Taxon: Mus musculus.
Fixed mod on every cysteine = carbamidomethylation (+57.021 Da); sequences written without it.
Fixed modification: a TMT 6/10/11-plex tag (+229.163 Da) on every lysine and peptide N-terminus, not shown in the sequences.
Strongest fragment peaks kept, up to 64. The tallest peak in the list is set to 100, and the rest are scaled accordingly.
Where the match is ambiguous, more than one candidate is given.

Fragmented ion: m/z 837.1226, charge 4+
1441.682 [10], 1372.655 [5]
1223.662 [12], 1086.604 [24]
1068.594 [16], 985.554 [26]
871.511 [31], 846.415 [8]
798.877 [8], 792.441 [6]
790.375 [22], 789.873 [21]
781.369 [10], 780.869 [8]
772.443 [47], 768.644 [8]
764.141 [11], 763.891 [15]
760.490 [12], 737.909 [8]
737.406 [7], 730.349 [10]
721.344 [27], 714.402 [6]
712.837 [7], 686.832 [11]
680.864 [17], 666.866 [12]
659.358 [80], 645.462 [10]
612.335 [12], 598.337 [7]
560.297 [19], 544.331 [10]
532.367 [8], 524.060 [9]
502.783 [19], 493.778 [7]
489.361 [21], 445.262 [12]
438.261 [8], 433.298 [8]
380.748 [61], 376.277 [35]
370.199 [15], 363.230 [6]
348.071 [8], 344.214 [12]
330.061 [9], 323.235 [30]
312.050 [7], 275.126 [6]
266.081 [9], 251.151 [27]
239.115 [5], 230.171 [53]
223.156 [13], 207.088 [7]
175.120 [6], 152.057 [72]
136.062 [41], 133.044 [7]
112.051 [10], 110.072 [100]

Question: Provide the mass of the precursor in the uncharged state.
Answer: 3344.461 Da [(m/z − 1.00728) × 4].

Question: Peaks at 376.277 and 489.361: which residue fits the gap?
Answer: The difference is 113.084, which corresponds to leucine or isoleucine (L/I), residue mass 113.084.

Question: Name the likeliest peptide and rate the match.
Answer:
- NTVDLVNTHHLHS[+79.9663]S[+79.9663]S[+79.9663]DDEDDRLK [99%]

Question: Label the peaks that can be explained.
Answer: 110.072 (imm. H); 223.156 (internal HL-CO); 230.171 (intact tag); 239.115 (internal TH); 251.151 (internal HL); 275.126 (internal HH); 323.235 (y3 2+); 344.214 (b1); 376.277 (y1); 380.748 (y4 2+); 438.261 (y5 2+); 445.262 (b2); 489.361 (y2); 493.778 (y6-H2O 2+); 502.783 (y6 2+); 544.331 (b3); 560.297 (y7 2+); 612.335 (b9 2+); 645.462 (y3); 659.358 (b4); 680.864 (b10 2+); 737.406 (b11 2+); 737.909 (b11 2+ iso1); 760.490 (y4); 772.443 (b5); 871.511 (b6); 985.554 (b7); 1068.594 (b8-H2O); 1086.604 (b8); 1223.662 (b9)

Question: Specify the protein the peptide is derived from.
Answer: Serine/threonine-protein phosphatase 6 regulatory subunit 1 (Ppp6r1, Q7TSI3), residues 517 to 539.

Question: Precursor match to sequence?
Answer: m/z (calc) = 837.1202; error = +2.8 ppm.